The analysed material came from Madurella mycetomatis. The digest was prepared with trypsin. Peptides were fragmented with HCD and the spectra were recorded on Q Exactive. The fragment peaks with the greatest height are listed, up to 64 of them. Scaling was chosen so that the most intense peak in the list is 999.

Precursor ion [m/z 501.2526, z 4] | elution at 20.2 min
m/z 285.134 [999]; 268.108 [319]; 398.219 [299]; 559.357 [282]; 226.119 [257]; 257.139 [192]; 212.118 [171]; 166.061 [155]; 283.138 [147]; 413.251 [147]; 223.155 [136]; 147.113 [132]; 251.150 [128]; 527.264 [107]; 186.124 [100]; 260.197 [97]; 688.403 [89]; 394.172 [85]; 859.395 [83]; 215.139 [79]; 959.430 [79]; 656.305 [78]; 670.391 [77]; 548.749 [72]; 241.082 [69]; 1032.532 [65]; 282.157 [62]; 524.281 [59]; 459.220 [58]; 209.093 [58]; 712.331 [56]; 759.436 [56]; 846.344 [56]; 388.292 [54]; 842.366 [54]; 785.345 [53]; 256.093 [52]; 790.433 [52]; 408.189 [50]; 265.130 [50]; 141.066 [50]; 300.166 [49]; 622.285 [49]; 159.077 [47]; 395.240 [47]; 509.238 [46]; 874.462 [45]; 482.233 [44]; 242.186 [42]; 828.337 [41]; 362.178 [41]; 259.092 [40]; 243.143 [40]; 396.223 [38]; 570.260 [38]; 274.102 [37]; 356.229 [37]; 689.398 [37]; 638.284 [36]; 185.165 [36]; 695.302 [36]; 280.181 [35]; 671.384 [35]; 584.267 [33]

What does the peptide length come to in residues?
Length: 18 residues.

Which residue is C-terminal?
Lysine [K].

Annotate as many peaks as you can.
y(1) +K	147.113
y(2) +I	260.197
y(3) +K	388.292
y(5) +GN	559.357
y(5)^2+	280.181
y(6) +E	688.403
y(7) +A	759.436
y(8) +D	874.462
y(10) +GT	1032.532
b(2) +FH	285.134
b(3) +I	398.219
b(4) +E	527.264
b(5) +E	656.305
b(6) +E	785.345
b(7) +G	842.366
b(11)^2+	622.285
y(2)-18	242.186
y(6)-18	670.391
a(2)	257.139
internal-GT-18	141.066
internal-GT	159.077
internal-GK	186.124
internal-HI-28	223.155
internal-EE-18	241.082
internal-NK	243.143
internal-HI	251.150
internal-GTD-18	256.093
internal-EE	259.092
internal-GTD	274.102
internal-GNK	300.166
internal-NKI	356.229
internal-GNKI	413.251
internal-HIEE	509.238

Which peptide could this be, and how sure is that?
FHIEEEGKGTDAEGNKIK - firm